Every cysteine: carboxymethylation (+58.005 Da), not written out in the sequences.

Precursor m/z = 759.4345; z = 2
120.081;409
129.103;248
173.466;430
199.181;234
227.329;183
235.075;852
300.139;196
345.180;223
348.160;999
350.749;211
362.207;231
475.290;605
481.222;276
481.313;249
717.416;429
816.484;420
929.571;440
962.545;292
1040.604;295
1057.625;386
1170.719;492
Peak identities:
m/z 362.21: y3
m/z 475.29: y4
m/z 717.42: y6
m/z 816.48: y7
m/z 929.57: y8
m/z 1057.63: y9
m/z 1170.72: y10
m/z 235.08: b2
m/z 348.16: b3
m/z 129.10: y1-H2O
m/z 345.18: y3-NH3
m/z 1040.60: y9-NH3
Sequences that fit:
1. M[Oxidation]SLLQLVEILQSK	0.99
Chemical formula: C67H120N16O21S; Error: +0.6 ppm; Matched intensity: 69%; Backbone bonds with an ion: 8 of 12; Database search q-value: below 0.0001; Organism: Homo sapiens; Precursor neutral mass: 1516.854 Da

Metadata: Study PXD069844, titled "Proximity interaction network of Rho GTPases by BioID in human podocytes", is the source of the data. Sample source (organism): Homo sapiens. Recorded for this sample: material: immortalized podocytes, streptavidin pulldown. Enzyme used for proteolysis: trypsin. Spectra from Orbitrap Fusion.